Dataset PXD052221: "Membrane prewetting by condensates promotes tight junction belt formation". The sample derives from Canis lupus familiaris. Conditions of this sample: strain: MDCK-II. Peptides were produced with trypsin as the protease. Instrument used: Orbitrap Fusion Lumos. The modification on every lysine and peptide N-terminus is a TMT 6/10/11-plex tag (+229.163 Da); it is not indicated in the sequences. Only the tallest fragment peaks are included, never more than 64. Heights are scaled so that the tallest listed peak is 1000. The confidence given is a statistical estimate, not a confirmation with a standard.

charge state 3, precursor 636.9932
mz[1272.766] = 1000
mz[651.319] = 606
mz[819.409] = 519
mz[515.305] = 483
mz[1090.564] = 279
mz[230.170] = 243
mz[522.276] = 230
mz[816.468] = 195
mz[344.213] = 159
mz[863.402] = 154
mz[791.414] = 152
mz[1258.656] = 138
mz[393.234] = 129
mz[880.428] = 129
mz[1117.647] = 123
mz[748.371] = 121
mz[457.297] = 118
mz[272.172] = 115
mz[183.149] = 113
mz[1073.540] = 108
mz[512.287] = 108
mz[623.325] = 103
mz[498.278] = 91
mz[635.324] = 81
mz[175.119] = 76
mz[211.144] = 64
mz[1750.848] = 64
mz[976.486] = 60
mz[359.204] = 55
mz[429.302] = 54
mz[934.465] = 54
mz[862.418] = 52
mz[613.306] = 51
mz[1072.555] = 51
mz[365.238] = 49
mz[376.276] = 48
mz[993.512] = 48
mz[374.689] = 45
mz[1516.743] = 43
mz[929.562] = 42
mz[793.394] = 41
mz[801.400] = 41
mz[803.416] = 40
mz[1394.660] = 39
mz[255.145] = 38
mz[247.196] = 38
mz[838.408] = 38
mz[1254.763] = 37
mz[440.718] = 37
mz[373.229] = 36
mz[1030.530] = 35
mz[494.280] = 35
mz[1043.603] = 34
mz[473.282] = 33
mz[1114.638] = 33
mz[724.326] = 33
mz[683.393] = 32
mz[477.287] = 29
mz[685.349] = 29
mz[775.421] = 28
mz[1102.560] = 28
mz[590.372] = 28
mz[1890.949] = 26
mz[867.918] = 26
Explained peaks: none
Call: none found